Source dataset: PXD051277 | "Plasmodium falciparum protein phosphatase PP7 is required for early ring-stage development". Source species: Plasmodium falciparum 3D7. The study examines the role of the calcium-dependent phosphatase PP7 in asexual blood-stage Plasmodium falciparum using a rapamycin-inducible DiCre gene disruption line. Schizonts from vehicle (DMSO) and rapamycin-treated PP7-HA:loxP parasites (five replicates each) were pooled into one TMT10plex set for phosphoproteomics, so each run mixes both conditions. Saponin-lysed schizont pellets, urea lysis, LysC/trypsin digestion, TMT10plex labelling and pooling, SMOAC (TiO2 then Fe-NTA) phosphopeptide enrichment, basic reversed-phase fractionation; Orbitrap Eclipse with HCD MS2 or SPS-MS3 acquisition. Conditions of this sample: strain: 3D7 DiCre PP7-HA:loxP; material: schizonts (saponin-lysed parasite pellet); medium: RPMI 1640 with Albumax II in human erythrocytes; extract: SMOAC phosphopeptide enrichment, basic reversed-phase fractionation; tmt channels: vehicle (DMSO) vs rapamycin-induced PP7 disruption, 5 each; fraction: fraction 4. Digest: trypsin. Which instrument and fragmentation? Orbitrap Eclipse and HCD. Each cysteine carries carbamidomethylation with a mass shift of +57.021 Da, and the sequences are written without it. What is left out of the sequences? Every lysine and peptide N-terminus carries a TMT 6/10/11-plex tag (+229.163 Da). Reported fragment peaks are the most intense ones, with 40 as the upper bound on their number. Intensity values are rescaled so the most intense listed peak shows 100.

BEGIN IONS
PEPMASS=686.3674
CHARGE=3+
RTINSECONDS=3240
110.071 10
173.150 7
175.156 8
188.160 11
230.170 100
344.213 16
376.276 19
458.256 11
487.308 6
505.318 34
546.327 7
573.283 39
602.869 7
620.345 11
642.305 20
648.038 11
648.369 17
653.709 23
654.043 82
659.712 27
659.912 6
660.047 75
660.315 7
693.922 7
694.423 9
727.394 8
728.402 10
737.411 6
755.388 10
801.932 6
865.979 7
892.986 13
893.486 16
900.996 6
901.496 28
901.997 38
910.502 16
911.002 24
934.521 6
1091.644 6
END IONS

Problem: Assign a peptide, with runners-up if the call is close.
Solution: NNDS[Phospho]IINKDEK
Reliability: high
Alternative assignments: none found

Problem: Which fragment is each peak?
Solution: intact tag at 230.170; b1 at 344.213; y1 at 376.276; b2 at 458.256; y2-H2O at 487.308; y2 at 505.318; y5 2+ at 546.327; b3 at 573.283; y6 2+ at 602.869; y3 at 620.345; b4-H3PO4 at 642.305; p-H3PO4 3+ at 653.709; y8-H3PO4 2+ at 693.922; y8-H3PO4 2+ 13C at 694.423; b5-H3PO4 at 755.388; y5 at 1091.644

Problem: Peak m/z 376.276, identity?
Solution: m/z 376.276 = y1; the last residue (K), charge 1+.

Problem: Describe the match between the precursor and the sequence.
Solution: The calculated m/z equals 686.3676; accordingly, the error equals -0.3 ppm.